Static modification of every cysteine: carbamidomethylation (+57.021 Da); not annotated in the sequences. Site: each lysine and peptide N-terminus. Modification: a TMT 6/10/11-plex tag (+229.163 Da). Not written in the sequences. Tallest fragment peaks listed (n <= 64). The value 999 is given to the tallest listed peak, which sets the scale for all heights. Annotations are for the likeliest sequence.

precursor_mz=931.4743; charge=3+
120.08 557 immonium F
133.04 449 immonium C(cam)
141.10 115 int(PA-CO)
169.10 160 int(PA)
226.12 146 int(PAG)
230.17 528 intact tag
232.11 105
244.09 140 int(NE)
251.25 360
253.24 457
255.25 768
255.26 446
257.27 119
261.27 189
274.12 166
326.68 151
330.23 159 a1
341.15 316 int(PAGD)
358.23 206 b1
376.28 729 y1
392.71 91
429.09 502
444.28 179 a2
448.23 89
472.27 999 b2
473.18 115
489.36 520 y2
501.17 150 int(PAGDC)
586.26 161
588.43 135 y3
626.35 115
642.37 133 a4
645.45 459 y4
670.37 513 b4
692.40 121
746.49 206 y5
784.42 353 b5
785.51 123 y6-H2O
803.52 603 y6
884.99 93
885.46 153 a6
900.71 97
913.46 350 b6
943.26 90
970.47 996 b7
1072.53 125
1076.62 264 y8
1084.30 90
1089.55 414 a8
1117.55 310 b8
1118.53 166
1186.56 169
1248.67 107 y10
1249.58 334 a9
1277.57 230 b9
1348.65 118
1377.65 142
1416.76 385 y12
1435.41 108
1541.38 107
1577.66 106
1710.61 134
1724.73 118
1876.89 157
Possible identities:
* QNPTNEGFCVPAGDCLGTGVLK: high, 99%
Modified residues: only the fixed ones; Molecular formula: C114[13C]8H196N30[15N]2O38S2; Error: -1.0 ppm; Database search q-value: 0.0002; Order not shown by the fragments: P3-T4, P11-A12, G13-D14, C15-L16

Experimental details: The sample was obtained from Cyprinodon variegatus. Sample conditions: run type: fraction series; material: liver; sex: male; TMT mix: 5 ethinyl estradiol 100 ng/L pools and 5 solvent control (DMSO) pools; time: 7 days exposure. Digestion enzyme: trypsin. Note that the instrument was LTQ Orbitrap Elite.